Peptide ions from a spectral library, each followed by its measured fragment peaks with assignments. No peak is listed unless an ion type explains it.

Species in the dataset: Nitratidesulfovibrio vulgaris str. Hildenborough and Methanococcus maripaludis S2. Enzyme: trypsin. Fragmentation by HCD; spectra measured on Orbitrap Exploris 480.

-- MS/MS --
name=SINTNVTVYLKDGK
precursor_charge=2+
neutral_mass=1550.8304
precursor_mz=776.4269
129.103:55 (y1-H2O)
136.076:12 (immonium Y)
173.129:90 (a2)
201.124:43 (b2)
204.135:24 (y2)
216.099:29 (int. NT)
315.168:24 (b3)
319.163:26 (y3)
416.217:14 (b4)
447.258:35 (y4)
512.244:14 (b5-H2O)
560.344:26 (y5)
629.328:15 (b6)
667.362:20 (y12-H2O^2+)
676.368:34 (y12^2+)
723.406:51 (y6)
767.418:12 (prec-H2O^2+)
923.525:100 (y8)
1022.593:39 (y9)
1136.634:47 (y10)
1237.688:32 (y11)
1334.701:13 (y12-NH3)
1351.729:35 (y12)
Confidence in the match: 0.99